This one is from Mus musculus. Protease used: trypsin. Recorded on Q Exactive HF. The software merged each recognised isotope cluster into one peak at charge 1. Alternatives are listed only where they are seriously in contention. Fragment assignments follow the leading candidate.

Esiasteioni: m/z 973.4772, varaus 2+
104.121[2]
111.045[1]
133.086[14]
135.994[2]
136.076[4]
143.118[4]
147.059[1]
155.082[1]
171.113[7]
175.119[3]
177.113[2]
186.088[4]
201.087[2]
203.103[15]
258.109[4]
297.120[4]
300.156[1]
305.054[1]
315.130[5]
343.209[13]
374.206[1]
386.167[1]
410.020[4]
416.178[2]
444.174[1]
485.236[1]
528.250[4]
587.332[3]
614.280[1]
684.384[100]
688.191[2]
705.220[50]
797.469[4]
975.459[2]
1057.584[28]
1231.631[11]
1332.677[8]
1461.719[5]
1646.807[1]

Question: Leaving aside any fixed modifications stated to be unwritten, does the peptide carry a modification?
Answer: Modified: yes (propionamide on C8).

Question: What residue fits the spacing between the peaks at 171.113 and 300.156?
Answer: The gap amounts to 129.043; the matching residue is glutamate (E) at residue mass 129.043.

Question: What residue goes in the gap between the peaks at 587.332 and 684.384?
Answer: The gap equals 97.052 and corresponds to proline (P), which has a residue mass of 97.053.

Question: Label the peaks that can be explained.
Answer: 175.12 = y1 +R; 343.21 = y3 +PA; 587.33 = y5 +PF; 684.38 = y6 +P; 797.47 = y7 +L; 1057.58 = y9 +PY; 1231.63 = y10 +C(+71.04); 1332.68 = y11 +T; 1461.72 = y12 +E; 1646.81 = y14 +GQ; 171.11 = b2 +VA; 300.16 = b3 +E; 485.24 = b5 +GQ; 614.28 = b6 +E; 143.12 = a2; 186.09 = GQ internal; 201.09 = AE internal; 258.11 = QE internal; 297.12 = EGQ-H2O internal; 315.13 = EGQ internal; 374.21 = PYL internal; 386.17 = AEGQ internal; 416.18 = GQET internal; 444.17 = EGQE internal; 136.08 = imm(Y)

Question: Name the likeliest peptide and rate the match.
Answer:
#1 VAEGQETC(+71.04)PYLPPFPAR - 90%

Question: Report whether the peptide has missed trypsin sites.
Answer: None were missed.

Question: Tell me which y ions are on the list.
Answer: y1, y3, y5, y6, y7, y9, y10, y11, y12 and y14.